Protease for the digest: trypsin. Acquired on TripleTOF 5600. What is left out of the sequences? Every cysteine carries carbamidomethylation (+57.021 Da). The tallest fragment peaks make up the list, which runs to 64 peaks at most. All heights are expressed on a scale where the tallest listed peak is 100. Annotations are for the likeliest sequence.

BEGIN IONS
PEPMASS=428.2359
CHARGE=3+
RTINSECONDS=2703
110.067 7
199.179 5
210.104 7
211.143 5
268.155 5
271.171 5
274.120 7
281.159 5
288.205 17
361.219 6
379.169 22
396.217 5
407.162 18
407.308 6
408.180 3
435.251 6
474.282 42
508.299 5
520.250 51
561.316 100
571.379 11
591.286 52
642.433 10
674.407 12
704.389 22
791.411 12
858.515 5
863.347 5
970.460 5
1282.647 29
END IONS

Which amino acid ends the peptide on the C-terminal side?
Arginine, written R.

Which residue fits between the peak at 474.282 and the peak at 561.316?
Taking the difference yields 87.034, in agreement with serine (S), residue mass 87.032.

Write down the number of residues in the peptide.
A total of 11 residues.

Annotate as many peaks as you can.
271.171 is y2-NH3, 274.120 is int(SW), 281.159 is y4^2+, 288.205 is y2, 407.162 is b4-H2O, 474.282 is y3, 520.250 is b5-H2O, 561.316 is y4, 591.286 is b6-H2O, 674.407 is y5, 791.411 is b8-H2O, 858.515 is y7

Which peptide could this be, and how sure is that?
1) ESAHLAISWLR	firm, 99%